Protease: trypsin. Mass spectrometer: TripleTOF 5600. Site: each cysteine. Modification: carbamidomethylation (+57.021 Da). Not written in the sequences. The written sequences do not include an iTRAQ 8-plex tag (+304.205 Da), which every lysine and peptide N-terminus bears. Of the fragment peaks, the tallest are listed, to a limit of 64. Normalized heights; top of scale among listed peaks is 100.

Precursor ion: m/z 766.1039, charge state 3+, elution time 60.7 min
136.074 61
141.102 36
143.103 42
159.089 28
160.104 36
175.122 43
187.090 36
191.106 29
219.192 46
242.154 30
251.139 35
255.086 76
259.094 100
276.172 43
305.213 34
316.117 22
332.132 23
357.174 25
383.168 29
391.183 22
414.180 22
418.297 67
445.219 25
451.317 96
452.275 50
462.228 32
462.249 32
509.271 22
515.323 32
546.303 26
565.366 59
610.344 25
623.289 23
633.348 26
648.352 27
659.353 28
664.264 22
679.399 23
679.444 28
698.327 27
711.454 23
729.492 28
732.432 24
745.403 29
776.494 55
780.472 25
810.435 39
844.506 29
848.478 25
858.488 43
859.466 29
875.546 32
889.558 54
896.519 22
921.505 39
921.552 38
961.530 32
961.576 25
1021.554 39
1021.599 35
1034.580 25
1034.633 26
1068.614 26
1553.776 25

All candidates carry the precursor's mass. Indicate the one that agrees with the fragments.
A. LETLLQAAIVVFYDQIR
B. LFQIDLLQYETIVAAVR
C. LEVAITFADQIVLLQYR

Option B.

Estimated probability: 99%
Explained peaks:
175.122: y(1)
515.323: y(5)
858.488: y(8)
1021.554: y(9)
418.297: b(1)
565.366: b(2)
921.552: b(5)
1034.633: b(6)
711.454: y(7)-18
679.399: y(12)-18^2
136.074: imm(Y)
305.213: whole tag